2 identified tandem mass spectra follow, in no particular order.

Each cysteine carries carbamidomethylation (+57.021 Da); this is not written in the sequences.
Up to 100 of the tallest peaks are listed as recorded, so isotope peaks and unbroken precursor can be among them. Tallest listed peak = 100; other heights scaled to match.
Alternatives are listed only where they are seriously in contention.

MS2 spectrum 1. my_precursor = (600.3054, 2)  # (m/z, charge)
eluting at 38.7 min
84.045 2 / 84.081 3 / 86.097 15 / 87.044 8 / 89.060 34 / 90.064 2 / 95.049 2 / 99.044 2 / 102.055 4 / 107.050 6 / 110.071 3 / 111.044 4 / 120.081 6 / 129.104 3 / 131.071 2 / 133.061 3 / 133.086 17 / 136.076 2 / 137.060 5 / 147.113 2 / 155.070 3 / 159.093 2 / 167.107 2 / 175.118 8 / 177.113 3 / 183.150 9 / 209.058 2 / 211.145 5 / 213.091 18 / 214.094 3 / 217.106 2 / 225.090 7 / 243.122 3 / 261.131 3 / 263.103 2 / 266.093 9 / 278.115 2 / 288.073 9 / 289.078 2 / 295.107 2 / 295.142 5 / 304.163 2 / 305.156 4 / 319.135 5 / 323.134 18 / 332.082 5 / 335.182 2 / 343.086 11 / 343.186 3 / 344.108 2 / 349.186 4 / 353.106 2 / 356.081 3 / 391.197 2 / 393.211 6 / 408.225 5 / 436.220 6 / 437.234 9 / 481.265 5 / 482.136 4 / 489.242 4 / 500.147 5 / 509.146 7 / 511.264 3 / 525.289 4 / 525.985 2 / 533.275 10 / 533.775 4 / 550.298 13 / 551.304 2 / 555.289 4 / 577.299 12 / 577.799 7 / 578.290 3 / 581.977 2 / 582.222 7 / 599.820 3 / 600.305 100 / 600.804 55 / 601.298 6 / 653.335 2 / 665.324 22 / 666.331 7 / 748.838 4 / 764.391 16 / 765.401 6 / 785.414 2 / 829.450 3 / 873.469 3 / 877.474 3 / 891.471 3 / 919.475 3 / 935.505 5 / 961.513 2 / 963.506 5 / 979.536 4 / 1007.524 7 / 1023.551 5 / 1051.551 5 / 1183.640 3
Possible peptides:
1) (pyro)-QNPLVDFVER, probability 99%
Elemental formula: C54H82N14O17
Error: -1.7 ppm
Bond coverage: 6 of 9
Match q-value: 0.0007
Organism: Saccharomyces cerevisiae
Observed mass: 1198.596 Da
Annotation: 84.05 [a1], 86.10 [imm. L/I], 102.06 [imm. E], 120.08 [imm. F], 175.12 [y1], 209.06 [b2-NH3], 295.14 [a3], 304.16 [y2], 323.13 [b3], 408.23 [a4], 436.22 [b4], 533.28 [y4-NH3], 550.30 [y4], 551.30 [y4 isotope], 600.31 [precursor 2+], 600.80 [precursor 2+ isotope], 665.32 [y5], 666.33 [y5 isotope], 764.39 [y6], 765.40 [y6 isotope], 877.47 [y7]

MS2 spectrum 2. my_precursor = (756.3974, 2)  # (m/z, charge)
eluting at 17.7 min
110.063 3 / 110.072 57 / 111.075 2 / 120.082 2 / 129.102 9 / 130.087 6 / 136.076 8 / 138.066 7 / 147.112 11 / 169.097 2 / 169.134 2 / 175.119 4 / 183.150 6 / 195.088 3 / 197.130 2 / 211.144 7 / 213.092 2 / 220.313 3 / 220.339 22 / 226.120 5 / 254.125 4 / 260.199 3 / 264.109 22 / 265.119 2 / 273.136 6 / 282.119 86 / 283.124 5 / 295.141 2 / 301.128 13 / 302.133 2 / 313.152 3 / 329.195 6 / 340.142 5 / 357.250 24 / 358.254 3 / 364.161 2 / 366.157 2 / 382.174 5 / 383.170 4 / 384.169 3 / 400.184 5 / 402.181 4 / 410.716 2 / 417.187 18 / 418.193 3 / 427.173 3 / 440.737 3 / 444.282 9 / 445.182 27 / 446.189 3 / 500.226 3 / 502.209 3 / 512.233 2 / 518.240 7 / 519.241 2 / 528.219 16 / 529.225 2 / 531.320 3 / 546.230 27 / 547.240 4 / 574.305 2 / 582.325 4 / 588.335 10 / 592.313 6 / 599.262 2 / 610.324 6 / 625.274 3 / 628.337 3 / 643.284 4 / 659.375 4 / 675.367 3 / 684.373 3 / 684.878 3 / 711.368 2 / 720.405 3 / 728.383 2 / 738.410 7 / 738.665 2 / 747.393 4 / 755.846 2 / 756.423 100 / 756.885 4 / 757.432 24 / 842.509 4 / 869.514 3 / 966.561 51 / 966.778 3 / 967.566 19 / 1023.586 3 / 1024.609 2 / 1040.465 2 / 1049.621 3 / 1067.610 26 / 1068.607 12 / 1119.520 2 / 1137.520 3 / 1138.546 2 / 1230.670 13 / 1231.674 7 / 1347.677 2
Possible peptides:
1) SGHYTPIPAGSSPLK, probability 99%
Elemental formula: C68H106N18O21
Error: +1.5 ppm
Bond coverage: 12 of 14
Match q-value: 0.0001
Organism: Saccharomyces cerevisiae
Observed mass: 1510.780 Da
Annotation: 110.07 [imm. H], 111.08 [imm. H isotope], 129.10 [y1-H2O], 130.09 [y1-NH3], 136.08 [imm. Y], 147.11 [y1], 169.10 [internal PA], 183.15 [internal PI-CO], 195.09 [internal GH], 211.14 [internal PI], 226.12 [internal PAG], 254.13 [a3], 260.20 [y2], 264.11 [b3-H2O], 265.12 [internal YT], 273.14 [internal HY-CO], 282.12 [b3], 283.12 [b3 isotope], 301.13 [internal HY], 302.13 [internal HY isotope], 313.15 [internal PAGS], 357.25 [y3], 358.25 [y3 isotope], 400.18 [internal PAGSS], 417.19 [a4], 418.19 [a4 isotope], 427.17 [b4-H2O], 444.28 [y4], 445.18 [b4], 446.19 [b4 isotope], 518.24 [a5], 519.24 [a5 isotope], 528.22 [b5-H2O], 529.23 [b5-H2O isotope], 531.32 [y5], 546.23 [b5], 588.34 [y6], 625.27 [b6-H2O], 643.28 [b6], 659.38 [y7], 675.37 [y13-H2O 2+], 684.37 [y13 2+], 684.88 [y13 2+ isotope], 738.41 [y8-H2O], 747.39 [precursor-H2O 2+], 869.51 [y9], 966.56 [y10], 967.57 [y10 isotope], 1067.61 [y11], 1068.61 [y11 isotope], 1137.52 [b12-H2O], 1230.67 [y12], 1231.67 [y12 isotope], 1347.68 [b14-H2O]

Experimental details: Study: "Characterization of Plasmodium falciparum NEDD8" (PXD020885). This one is from Saccharomyces cerevisiae. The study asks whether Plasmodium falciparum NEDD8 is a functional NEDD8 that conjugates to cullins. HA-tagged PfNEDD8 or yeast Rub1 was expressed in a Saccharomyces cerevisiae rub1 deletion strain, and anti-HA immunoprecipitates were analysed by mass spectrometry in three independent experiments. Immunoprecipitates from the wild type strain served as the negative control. Anti-HA immunoprecipitation from yeast lysates; eluates run briefly into a 12% SDS-PAGE gel, single band excised, reduced, alkylated and trypsin digested in-gel, C18 ZipTip desalted; LC-MS/MS on a Q Exactive HF with HCD fragmentation. Experimental condition: strain: BY4741; material: anti-HA immunoprecipitate of cell lysate; genotype: rub1 deletion expressing HA-tagged yeast Rub1; treatment: anti-HA immunoprecipitation; medium: YPD; extract: in-gel tryptic digest. Cleaved with trypsin. Spectra were recorded on Q Exactive HF using HCD fragmentation.